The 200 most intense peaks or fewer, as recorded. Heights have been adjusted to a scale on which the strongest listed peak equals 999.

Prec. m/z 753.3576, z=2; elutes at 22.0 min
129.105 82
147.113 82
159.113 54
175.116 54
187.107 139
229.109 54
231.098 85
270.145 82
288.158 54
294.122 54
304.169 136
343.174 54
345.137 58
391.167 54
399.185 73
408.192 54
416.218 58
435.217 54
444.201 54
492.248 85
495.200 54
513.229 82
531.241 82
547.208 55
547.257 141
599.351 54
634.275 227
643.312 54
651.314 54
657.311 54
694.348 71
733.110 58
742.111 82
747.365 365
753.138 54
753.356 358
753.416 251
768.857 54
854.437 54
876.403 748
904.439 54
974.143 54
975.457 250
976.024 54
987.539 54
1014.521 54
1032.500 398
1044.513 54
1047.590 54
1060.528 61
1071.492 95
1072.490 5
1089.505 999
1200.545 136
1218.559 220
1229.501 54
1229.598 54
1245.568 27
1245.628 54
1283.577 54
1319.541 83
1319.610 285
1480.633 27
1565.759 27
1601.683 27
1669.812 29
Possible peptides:
1. SVTEGGVELSNEER, very strong
Mods: none | Molecular formula: C60H100N18O27 | Error: +0.1 ppm | Explained intensity: 67% | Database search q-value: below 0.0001 | Neutral mass: 1504.701 Da | Order not shown by the fragments: S1-V2, N11-E13
Ions assigned:
1089.505 → y10
876.403 → y7
1032.500 → y9
747.365 → y6
753.356 → prec++
1319.610 → y12
975.457 → y8
634.275 → y5
1218.559 → y11
547.257 → y4
187.107 → b2
1200.545 → y11-H2O
1071.492 → y10-H2O
231.098 → int(TE)
270.145 → b3-H2O
513.229 → b6-H2O
531.241 → b6
399.185 → b4-H2O
345.137 → int(TEGG)
159.113 → a2
175.116 → y1
288.158 → b3
651.314 → y12-H2O++
854.437 → b9-H2O
1072.490 → y10-H2O iso1

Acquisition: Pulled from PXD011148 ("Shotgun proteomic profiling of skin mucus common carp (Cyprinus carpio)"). Source organism: Cyprinus carpio. Experimental condition: material: skin mucus; treatment: non-exposed control; group: non-exposed control. The sample was digested using trypsin. Instrument: TripleTOF 5600.